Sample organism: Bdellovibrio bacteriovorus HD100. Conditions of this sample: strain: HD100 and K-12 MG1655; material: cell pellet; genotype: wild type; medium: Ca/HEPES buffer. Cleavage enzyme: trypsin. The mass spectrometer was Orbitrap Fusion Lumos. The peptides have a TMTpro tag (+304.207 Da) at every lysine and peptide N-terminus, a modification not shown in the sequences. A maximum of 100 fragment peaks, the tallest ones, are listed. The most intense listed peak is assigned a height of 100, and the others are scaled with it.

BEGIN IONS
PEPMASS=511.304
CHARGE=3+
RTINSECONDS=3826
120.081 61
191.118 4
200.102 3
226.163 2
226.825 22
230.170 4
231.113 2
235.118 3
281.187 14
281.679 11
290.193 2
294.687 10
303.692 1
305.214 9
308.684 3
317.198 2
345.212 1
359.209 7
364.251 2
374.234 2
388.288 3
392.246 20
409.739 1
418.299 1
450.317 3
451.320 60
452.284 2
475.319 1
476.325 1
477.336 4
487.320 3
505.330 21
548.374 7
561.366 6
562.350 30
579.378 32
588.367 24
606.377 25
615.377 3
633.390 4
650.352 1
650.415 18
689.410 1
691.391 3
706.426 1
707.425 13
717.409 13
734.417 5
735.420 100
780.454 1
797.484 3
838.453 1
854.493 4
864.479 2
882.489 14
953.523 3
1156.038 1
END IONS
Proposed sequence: SLTEFAQK 0.99
Mods: only the fixed ones
Chemical formula: C57[13C]14H116N12[15N]4O20
Theoretical neutral mass: 1530.8903 Da
Intensity explained: 81%
Cleavages seen: 7 of 7
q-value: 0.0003
From protein: L-glutamate gamma-semialdehyde dehydrogenase (putA, Q6MNK1)
Residues: 283-290
Precursor neutral mass: 1530.890 Da
Stretches of unproven order: none
Explained peaks: 120.08 -> immonium F, 200.10 -> internal AQ, 226.16 -> y1 2+, 281.68 -> y2-NH3 2+, 290.19 -> y2 2+, 305.21 -> intact tag, 317.20 -> y3-NH3 2+, 364.25 -> a1, 392.25 -> b1, 451.32 -> y1, 477.34 -> a2, 487.32 -> b2-H2O, 505.33 -> b2, 561.37 -> y2-H2O, 562.35 -> y2-NH3, 579.38 -> y2, 588.37 -> b3-H2O, 606.38 -> b3, 633.39 -> y3-NH3, 650.42 -> y3, 707.43 -> a4, 717.41 -> b4-H2O, 735.42 -> b4, 780.45 -> y4-NH3, 797.48 -> y4, 854.49 -> a5, 864.48 -> b5-H2O, 882.49 -> b5, 953.52 -> b6